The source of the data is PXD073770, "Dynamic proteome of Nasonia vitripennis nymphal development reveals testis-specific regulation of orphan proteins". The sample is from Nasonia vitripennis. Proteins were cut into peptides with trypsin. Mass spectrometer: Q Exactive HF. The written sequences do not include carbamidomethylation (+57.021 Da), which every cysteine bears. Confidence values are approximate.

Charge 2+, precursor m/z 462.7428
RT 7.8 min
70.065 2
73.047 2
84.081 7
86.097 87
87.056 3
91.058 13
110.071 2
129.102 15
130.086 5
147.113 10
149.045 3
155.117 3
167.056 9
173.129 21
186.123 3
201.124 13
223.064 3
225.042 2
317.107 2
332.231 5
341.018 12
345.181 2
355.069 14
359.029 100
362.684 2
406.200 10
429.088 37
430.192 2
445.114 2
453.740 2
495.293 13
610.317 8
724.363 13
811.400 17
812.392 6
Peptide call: LSNDYGKK
Chance of being right: 0.99
Formula: C40H65N11O14
Cleavages seen: 6 of 7
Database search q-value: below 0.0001
Measured neutral mass: 923.471 Da
Order not shown by the fragments: G6-K7
Ion assignments:
  84.08 imm K-17
  86.10 imm L/I
  87.06 imm N
  129.10 y1-18
  130.09 y1-17
  147.11 y1
  173.13 a2
  186.12 internal GK
  201.12 b2
  317.11 internal SND
  332.23 y3
  362.68 y6^2
  406.20 y7^2
  430.19 b4
  453.74 prec-18^2
  495.29 y4
  610.32 y5
  724.36 y6
  811.40 y7